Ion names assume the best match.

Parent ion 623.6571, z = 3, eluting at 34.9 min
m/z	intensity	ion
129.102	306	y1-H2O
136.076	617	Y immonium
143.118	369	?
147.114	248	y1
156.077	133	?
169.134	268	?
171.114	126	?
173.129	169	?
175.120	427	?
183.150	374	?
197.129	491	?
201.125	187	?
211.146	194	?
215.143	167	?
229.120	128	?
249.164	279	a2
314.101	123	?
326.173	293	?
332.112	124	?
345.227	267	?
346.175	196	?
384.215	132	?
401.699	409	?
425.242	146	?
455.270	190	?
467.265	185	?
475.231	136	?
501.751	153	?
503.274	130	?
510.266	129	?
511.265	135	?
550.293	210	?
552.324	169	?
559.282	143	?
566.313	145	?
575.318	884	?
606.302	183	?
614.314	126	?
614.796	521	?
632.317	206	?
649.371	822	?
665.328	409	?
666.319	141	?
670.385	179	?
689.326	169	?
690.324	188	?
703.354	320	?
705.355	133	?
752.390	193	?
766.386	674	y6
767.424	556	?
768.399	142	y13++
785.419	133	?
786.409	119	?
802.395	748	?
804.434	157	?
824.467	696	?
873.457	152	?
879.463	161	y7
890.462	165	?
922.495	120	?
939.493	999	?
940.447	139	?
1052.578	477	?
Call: IYGADDIELLPEAQH[+57.0215]K
Est. probability: 0.35
Lower-ranked matches: another sequence or form (prob. 0.65)
Neutral mass: 1867.949 Da

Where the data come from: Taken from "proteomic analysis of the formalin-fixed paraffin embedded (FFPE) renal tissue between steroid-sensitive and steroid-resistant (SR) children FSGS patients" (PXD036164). Sample source (organism): Homo sapiens. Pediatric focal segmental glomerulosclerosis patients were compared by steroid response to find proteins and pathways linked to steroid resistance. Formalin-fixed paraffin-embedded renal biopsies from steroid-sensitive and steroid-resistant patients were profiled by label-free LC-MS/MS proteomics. FFPE sections deparaffinized (xylene, ethanol series), lysed/reduced/alkylated at 99°C, trypsin digested, C18 desalted; EASY-nLC 1200 C18 75 min gradient on Q Exactive HF-X, DDA, HCD. Conditions of this sample: material: kidney biopsy, formalin-fixed paraffin-embedded; clinical group: focal segmental glomerulosclerosis (children). enzyme=trypsin. Tandem mass spectra were obtained by HCD.